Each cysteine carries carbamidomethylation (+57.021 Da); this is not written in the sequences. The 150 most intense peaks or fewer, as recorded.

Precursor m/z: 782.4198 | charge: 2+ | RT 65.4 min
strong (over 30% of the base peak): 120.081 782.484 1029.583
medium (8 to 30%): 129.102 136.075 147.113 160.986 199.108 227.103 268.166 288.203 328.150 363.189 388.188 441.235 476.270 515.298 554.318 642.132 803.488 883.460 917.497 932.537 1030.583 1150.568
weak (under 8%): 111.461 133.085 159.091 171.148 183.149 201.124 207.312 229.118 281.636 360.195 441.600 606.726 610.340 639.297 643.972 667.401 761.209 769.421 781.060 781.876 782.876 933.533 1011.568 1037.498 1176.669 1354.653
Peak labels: 120.081 = immonium F, 129.102 = y1-H2O, 136.075 = immonium Y, 147.113 = y1, 199.108 = internal PE-CO, 201.124 = internal IS, 227.103 = internal PE, 328.150 = internal PET, 360.195 = a3, 363.189 = y3, 388.188 = b3, 441.235 = internal PETL, 476.270 = y4, 515.298 = y9²⁺, 554.318 = internal PETLI, 667.401 = internal PETLII, 803.488 = y7, 932.537 = y8, 933.533 = y8 M+1, 1011.568 = y9-H2O, 1029.583 = y9, 1030.583 = y9 M+1, 1176.669 = y10
Assignment: [Gln->pyro-Glu]-QYLFPETLIISEK (prob. 99%)
Mods: cyclisation to pyroglutamate on the N-terminus; Calculated mass: 1562.8232 Da; Matched intensity: 64%; Bond coverage: 7 of 12; Protein's organism: Canis lupus; Neutral mass: 1562.825 Da; Stretches of unproven order: Q1-L3, T7-I9, S11-E12

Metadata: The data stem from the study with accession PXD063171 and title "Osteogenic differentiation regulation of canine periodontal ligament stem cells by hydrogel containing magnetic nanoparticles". The sample analysed here came from Canis lupus lupus. The sample: material: periodontal ligament stem cells. The enzyme used for digestion was trypsin. Data were collected on Q Exactive.